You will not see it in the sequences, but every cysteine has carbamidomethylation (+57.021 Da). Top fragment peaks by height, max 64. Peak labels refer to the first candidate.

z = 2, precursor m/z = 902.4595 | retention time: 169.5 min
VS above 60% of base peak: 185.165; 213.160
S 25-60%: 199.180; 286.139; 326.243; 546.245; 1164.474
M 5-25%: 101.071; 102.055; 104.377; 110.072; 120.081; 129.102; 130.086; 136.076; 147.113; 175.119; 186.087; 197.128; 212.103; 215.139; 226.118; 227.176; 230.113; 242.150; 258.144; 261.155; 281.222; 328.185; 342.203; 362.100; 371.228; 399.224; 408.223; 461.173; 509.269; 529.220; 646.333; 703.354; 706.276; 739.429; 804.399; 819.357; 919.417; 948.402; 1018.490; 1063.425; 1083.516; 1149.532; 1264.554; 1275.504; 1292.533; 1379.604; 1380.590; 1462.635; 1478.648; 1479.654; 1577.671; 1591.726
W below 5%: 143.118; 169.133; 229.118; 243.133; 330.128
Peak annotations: 147.11 (y1), 261.16 (y2), 408.22 (y3), 509.27 (y4), 646.33 (y5), 703.35 (y6), 804.40 (y7), 919.42 (y8), 1018.49 (y9), 1149.53 (y10), 1264.55 (y11), 1379.60 (y12), 1478.65 (y13), 1591.73 (y14), 213.16 (b2), 326.24 (b3), 129.10 (y1-H2O), 130.09 (y1-NH3), 185.17 (a2), 328.19 (int. LVD), 330.13 (int. VDD), 362.10 (int. DDM), 110.07 (Imm-H), 120.08 (Imm-F), 1479.65 (y13 13C)
Possible sequences: {"VLLVDDMVDTGHTFNK": "very likely"}
Modified residues: none
Chemical formula: C79H126N20O26S
Calculated mass: 1802.8873 Da
Precursor mass error: +9.5 ppm
Explained intensity: 49%
Cleavages seen: 14 of 15
Source protein: Phosphoribosyl transferase domain protein (L490_2995, A0ABR4RC19)
Protein positions: 97-112
Species: Bordetella bronchiseptica
Order taken from the database: V1-L2
Probable co-eluting peptide: LLDGLQTDELCPCNR (2+), giving 175.12 (y1), 227.18 (b2), 342.20 (b3), 399.22 (b4), 546.25 (y4), 706.28 (y5), 819.36 (y6), 948.40 (y7), 1063.43 (y8), 1164.47 (y9), 1292.53 (y10), 1462.64 (y12), 1577.67 (y13)

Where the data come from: This sample is of Bordetella bronchiseptica origin. Digested with trypsin. Acquisition instrument: Q Exactive.